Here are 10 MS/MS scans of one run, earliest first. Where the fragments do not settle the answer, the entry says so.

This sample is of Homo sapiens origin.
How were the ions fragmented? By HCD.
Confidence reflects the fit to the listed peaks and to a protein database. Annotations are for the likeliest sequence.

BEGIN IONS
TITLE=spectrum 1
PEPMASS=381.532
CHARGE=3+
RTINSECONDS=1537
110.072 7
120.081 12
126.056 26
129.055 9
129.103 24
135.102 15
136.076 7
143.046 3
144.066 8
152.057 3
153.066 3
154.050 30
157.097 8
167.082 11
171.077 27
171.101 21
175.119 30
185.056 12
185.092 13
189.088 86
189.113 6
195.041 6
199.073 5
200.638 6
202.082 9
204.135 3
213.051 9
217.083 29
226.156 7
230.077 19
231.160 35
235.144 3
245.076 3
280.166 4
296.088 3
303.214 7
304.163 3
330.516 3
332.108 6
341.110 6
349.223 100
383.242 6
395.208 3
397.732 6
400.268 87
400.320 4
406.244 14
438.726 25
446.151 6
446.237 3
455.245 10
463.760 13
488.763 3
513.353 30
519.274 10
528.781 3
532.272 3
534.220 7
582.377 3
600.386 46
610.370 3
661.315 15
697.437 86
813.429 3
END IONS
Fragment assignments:
m/z 175.119: y1
m/z 303.214: y2
m/z 400.268: y3
m/z 200.638: y3(2+)
m/z 513.353: y4
m/z 600.386: y5
m/z 697.437: y6
m/z 349.223: y6(2+)
m/z 406.244: y7(2+)
m/z 463.760: y8(2+)
m/z 217.083: b2
m/z 332.108: b3
m/z 446.151: b4
m/z 383.242: y3-17
m/z 582.377: y5-18
m/z 397.732: y7-17(2+)
m/z 455.245: y8-17(2+)
m/z 519.274: y9-18(2+)
m/z 199.073: b2-18
m/z 189.088: a2
m/z 157.097: internal PS-28
m/z 167.082: internal PS-18
m/z 185.092: internal PS
m/z 202.082: internal DN-28
m/z 226.156: internal PK
m/z 230.077: internal DN
m/z 245.076: internal ED
ID: SEDNPSLPKR [0.99]
From protein: Spindlin interactor and repressor of chromatin-binding protein (SPINDOC, Q9BUA3); Precursor neutral mass: 1141.574 Da

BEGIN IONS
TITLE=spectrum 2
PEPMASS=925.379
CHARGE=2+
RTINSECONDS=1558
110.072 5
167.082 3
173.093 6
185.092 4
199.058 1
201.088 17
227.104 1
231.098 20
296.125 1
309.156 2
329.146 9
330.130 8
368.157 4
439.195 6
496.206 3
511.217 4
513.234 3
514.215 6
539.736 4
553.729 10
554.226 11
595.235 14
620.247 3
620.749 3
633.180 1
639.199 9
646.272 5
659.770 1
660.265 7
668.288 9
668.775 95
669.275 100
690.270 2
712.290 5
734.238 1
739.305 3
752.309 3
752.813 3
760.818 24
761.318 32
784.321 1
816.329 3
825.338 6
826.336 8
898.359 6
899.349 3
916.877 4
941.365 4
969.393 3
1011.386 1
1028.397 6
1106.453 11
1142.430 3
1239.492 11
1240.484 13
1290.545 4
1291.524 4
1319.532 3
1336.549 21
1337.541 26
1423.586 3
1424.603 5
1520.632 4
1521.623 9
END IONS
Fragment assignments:
m/z 231.098: y2
m/z 368.157: y3
m/z 439.195: y4
m/z 554.226: y5
m/z 739.305: y7
m/z 826.336: y8
m/z 941.365: y9
m/z 1028.397: y10
m/z 1142.430: y11
m/z 1239.492: y12
m/z 620.247: y12(2+)
m/z 1336.549: y13
m/z 668.775: y13(2+)
m/z 1423.586: y14
m/z 712.290: y14(2+)
m/z 1520.632: y15
m/z 760.818: y15(2+)
m/z 825.338: y16(2+)
m/z 201.088: b2
m/z 330.130: b3
m/z 514.215: b5
m/z 1319.532: y13-17
m/z 659.770: y13-18(2+)
m/z 660.265: y13-17(2+)
m/z 752.309: y15-17(2+)
m/z 816.329: y16-18(2+)
m/z 496.206: b5-18
m/z 173.093: a2
m/z 916.877: precursor-17(2+)
m/z 167.082: internal PS-18
m/z 185.092: internal PS
m/z 227.104: internal Q[Deamidated]P
m/z 309.156: internal PPN
m/z 511.217: internal PPNSD
m/z 110.072: H immonium
m/z 620.749: y12(2+) M+1
m/z 669.275: y13(2+) M+1
m/z 752.813: y15-17(2+) M+1
m/z 761.318: y15(2+) M+1
m/z 1337.541: y13 M+1
ID: AEQ[Deamidated]PSPPNSDSGQDAHPD [0.99]
From protein: Spindlin interactor and repressor of chromatin-binding protein (SPINDOC, Q9BUA3); Precursor neutral mass: 1848.743 Da

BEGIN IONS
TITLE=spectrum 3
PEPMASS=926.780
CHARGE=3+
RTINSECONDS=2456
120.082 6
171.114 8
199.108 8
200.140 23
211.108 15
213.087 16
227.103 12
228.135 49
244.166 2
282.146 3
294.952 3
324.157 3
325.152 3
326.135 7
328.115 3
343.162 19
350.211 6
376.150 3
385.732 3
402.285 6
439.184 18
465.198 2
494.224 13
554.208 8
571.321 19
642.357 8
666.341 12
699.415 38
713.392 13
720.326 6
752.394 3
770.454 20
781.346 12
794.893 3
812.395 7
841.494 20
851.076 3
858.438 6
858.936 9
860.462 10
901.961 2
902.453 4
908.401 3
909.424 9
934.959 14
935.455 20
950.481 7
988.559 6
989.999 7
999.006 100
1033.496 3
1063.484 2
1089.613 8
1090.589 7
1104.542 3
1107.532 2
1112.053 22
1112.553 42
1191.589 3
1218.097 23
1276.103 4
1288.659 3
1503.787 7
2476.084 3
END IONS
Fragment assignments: no assignments
ID: no peptide assigned
Precursor neutral mass: 2777.318 Da

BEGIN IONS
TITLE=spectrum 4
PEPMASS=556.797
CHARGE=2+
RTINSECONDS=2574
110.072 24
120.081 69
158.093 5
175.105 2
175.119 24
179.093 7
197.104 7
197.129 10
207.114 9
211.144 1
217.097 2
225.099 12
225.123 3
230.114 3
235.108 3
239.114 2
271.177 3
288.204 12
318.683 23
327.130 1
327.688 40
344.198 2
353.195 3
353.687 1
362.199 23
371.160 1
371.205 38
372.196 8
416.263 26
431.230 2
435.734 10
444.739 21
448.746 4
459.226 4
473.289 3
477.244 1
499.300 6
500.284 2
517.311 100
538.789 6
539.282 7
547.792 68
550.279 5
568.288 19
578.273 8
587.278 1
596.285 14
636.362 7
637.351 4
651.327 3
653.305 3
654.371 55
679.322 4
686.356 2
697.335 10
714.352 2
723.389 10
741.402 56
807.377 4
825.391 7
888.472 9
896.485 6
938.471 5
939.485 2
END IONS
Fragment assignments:
m/z 175.119: y1
m/z 288.204: y2
m/z 416.263: y3
m/z 517.311: y4
m/z 654.371: y5
m/z 327.688: y5(2+)
m/z 741.402: y6
m/z 371.205: y6(2+)
m/z 888.472: y7
m/z 444.739: y7(2+)
m/z 225.123: b2
m/z 372.196: b3
m/z 459.226: b4
m/z 596.285: b5
m/z 697.335: b6
m/z 825.391: b7
m/z 938.471: b8
m/z 158.093: y1-17
m/z 271.177: y2-17
m/z 499.300: y4-18
m/z 500.284: y4-17
m/z 636.362: y5-18
m/z 318.683: y5-18(2+)
m/z 723.389: y6-18
m/z 362.199: y6-18(2+)
m/z 435.734: y7-18(2+)
m/z 207.114: b2-18
m/z 578.273: b5-18
m/z 679.322: b6-18
m/z 807.377: b7-18
m/z 197.129: a2
m/z 344.198: a3
m/z 431.230: a4
m/z 568.288: a5
m/z 547.792: precursor-18(2+)
m/z 197.104: internal SH-28
m/z 217.097: internal FS-18
m/z 225.099: internal SH
m/z 230.114: internal TQ
m/z 235.108: internal FS
m/z 239.114: internal HT
m/z 110.072: H immonium
m/z 120.081: F immonium
ID: [Gln->pyro-Glu]-QLFSHTQLR [0.99]
From protein: Spindlin interactor and repressor of chromatin-binding protein (SPINDOC, Q9BUA3); Precursor neutral mass: 1111.579 Da

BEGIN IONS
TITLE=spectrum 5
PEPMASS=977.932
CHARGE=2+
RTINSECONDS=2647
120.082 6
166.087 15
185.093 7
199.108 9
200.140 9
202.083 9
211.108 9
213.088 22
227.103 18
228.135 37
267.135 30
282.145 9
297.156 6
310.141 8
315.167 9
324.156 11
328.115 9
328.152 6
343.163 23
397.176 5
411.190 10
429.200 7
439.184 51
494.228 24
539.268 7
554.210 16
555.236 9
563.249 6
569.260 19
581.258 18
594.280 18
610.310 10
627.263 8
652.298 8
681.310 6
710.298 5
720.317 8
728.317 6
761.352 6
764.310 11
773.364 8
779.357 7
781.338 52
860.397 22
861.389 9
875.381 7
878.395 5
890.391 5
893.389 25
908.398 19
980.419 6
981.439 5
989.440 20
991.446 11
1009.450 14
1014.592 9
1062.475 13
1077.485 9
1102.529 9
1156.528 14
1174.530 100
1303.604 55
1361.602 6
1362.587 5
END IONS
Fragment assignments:
m/z 166.087: y1
m/z 267.135: y2
m/z 594.280: y5
m/z 681.310: y6
m/z 893.389: y8
m/z 980.419: y9
m/z 1077.485: y10
m/z 1174.530: y11
m/z 228.135: b2
m/z 343.163: b3
m/z 652.298: b6
m/z 781.338: b7
m/z 878.395: b8
m/z 1062.475: b10
m/z 1361.602: b13
m/z 875.381: y8-18
m/z 1156.528: y11-18
m/z 211.108: b2-17
m/z 764.310: b7-17
m/z 200.140: a2
m/z 315.167: a3
m/z 185.093: internal PS
m/z 199.108: internal PT
m/z 213.088: internal DP
m/z 227.103: internal PE
m/z 282.145: internal PPS
m/z 310.141: internal PDP
m/z 324.156: internal PEP
m/z 328.115: internal DPD
m/z 328.152: internal PTE
m/z 397.176: internal PSPD
m/z 411.190: internal EPPS
m/z 429.200: internal PTET
m/z 439.184: internal PDPE
m/z 494.228: internal PPSPD
m/z 581.258: internal PPSPDS
m/z 627.263: internal PDSPTE
m/z 120.082: F immonium
ID: NLDPDPEPPSPDSPTETF [0.99]
From protein: Spindlin interactor and repressor of chromatin-binding protein (SPINDOC, Q9BUA3); Precursor neutral mass: 1953.849 Da

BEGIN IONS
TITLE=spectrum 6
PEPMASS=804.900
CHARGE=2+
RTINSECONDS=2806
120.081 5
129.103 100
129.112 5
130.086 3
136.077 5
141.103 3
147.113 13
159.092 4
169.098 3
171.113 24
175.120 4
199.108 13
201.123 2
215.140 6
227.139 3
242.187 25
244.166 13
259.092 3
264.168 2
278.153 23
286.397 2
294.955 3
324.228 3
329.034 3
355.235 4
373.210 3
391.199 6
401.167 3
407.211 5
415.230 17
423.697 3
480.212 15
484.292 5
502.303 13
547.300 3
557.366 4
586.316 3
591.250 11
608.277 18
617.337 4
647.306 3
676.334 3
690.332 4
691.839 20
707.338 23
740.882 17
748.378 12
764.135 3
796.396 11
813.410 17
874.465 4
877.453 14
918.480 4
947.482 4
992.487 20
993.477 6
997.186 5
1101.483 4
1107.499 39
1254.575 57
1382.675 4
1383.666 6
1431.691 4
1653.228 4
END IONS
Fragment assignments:
m/z 147.113: y1
m/z 278.153: y2
m/z 480.212: y4
m/z 608.277: y5
m/z 707.338: y6
m/z 877.453: y8
m/z 992.487: y9
m/z 1107.499: y10
m/z 1254.575: y11
m/z 129.103: y1-18
m/z 130.086: y1-17
m/z 591.250: y5-17
m/z 796.396: precursor-17(2+)
m/z 401.167: internal DDAV
m/z 120.081: F immonium
ID: [Acetyl]-RRFDDAVVQSDMK [0.90]
From protein: Heat shock cognate 71 kDa protein (HSPA8, P11142); Precursor neutral mass: 1607.785 Da

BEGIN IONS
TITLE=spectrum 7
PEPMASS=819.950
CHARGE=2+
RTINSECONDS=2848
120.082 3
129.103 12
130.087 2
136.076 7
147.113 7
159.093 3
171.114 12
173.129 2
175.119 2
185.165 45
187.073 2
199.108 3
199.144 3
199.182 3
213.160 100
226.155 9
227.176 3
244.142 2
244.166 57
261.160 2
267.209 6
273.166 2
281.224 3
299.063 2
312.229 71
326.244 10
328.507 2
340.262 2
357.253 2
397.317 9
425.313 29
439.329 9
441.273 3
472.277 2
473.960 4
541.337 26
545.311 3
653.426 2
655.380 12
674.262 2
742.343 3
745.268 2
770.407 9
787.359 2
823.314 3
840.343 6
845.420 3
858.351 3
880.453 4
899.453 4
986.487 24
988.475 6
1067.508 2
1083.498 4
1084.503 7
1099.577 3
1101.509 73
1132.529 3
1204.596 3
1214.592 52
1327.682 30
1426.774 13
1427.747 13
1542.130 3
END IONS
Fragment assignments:
m/z 147.113: y1
m/z 244.166: y2
m/z 357.253: y3
m/z 541.337: y5
m/z 655.380: y6
m/z 770.407: y7
m/z 899.453: y8
m/z 986.487: y9
m/z 1101.509: y10
m/z 1214.592: y11
m/z 1327.682: y12
m/z 213.160: b2
m/z 312.229: b3
m/z 425.313: b4
m/z 653.426: b6
m/z 129.103: y1-18
m/z 130.087: y1-17
m/z 226.155: y2-18
m/z 1083.498: y10-18
m/z 185.165: a2
m/z 397.317: a4
m/z 199.144: internal VV
m/z 199.182: internal LL-28
m/z 227.176: internal LL
m/z 326.244: internal VLL
m/z 441.273: internal VLLD
ID: IVVLLDSEDNPSLPK [0.99]
From protein: Spindlin interactor and repressor of chromatin-binding protein (SPINDOC, Q9BUA3); Precursor neutral mass: 1637.885 Da

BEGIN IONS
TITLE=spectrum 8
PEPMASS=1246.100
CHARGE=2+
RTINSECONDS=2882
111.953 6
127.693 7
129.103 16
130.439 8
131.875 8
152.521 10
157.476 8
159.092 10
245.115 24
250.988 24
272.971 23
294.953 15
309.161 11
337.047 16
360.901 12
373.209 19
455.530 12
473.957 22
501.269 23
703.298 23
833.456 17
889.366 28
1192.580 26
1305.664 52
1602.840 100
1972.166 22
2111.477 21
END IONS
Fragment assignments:
m/z 245.115: y2
m/z 373.209: y3
m/z 501.269: y5
m/z 1192.580: y12
m/z 1305.664: y13
m/z 1602.840: y16
m/z 703.298: b8
m/z 889.366: b9
m/z 129.103: a2
m/z 159.092: W immonium
ID: VGAGDTSDWPTVLSESSTTVAGKPE [0.90]
From protein: Spindlin interactor and repressor of chromatin-binding protein (SPINDOC, Q9BUA3); Precursor neutral mass: 2490.185 Da

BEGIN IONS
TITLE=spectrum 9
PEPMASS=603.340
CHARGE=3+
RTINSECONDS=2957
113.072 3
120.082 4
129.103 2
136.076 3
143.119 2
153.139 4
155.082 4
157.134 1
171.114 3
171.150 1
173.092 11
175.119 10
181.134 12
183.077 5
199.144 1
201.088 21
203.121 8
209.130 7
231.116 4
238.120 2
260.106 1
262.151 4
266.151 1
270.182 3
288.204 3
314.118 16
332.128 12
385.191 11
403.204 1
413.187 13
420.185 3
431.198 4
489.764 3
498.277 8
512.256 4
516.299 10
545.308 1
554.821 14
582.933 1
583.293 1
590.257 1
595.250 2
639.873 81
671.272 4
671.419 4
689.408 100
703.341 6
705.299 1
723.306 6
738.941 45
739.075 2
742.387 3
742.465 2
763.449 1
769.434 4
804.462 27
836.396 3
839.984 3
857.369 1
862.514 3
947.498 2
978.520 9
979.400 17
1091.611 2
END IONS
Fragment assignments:
m/z 175.119: y1
m/z 288.204: y2
m/z 516.299: y4
m/z 742.387: y6
m/z 498.277: y8(2+)
m/z 554.821: y9(2+)
m/z 639.873: y11(2+)
m/z 689.408: y12(2+)
m/z 738.941: y13(2+)
m/z 804.462: y14(2+)
m/z 839.984: y15(2+)
m/z 201.088: b2
m/z 332.128: b3
m/z 431.198: b4
m/z 978.520: y8-17
m/z 489.764: y8-17(2+)
m/z 1091.611: y9-17
m/z 183.077: b2-18
m/z 314.118: b3-18
m/z 413.187: b4-18
m/z 512.256: b5-18
m/z 583.293: b6-18
m/z 173.092: a2
m/z 403.204: a4
m/z 143.119: internal VA-28
m/z 171.114: internal VA
m/z 171.150: internal VV-28
m/z 199.144: internal VV
m/z 203.121: internal MV-28
m/z 231.116: internal MV
m/z 270.182: internal VVA
ID: EAMVVAVIPRPEPMLR [0.90]
From protein: Spindlin interactor and repressor of chromatin-binding protein (SPINDOC, Q9BUA3); Precursor neutral mass: 1806.998 Da

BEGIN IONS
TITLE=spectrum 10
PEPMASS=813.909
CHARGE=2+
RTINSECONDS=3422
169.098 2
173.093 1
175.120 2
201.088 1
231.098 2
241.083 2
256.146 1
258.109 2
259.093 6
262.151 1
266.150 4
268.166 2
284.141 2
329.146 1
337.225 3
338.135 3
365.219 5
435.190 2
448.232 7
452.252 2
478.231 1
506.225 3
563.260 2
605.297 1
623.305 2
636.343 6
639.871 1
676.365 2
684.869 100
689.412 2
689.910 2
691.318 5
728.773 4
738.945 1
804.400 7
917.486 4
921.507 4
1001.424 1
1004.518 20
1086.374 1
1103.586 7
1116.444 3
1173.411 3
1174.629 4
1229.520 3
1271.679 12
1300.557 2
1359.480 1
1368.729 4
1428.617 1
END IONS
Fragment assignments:
m/z 175.120: y1
m/z 262.151: y2
m/z 448.232: y3
m/z 563.260: y4
m/z 691.318: y5
m/z 804.400: y6
m/z 917.486: y7
m/z 1004.518: y8
m/z 1103.586: y9
m/z 1174.629: y10
m/z 1271.679: y11
m/z 636.343: y11(2+)
m/z 1368.729: y12
m/z 684.869: y12(2+)
m/z 259.093: b2
m/z 623.305: b6
m/z 241.083: b2-18
m/z 338.135: b3-18
m/z 435.190: b4-18
m/z 506.225: b5-18
m/z 605.297: b6-18
m/z 231.098: a2
m/z 169.098: internal PA
m/z 266.150: internal PPA
m/z 268.166: internal PAV
m/z 365.219: internal PPAV
m/z 452.252: internal PPAVS
ID: EEPPAVSLLQDWSR [0.99]
From protein: Spindlin interactor and repressor of chromatin-binding protein (SPINDOC, Q9BUA3); Precursor neutral mass: 1625.803 Da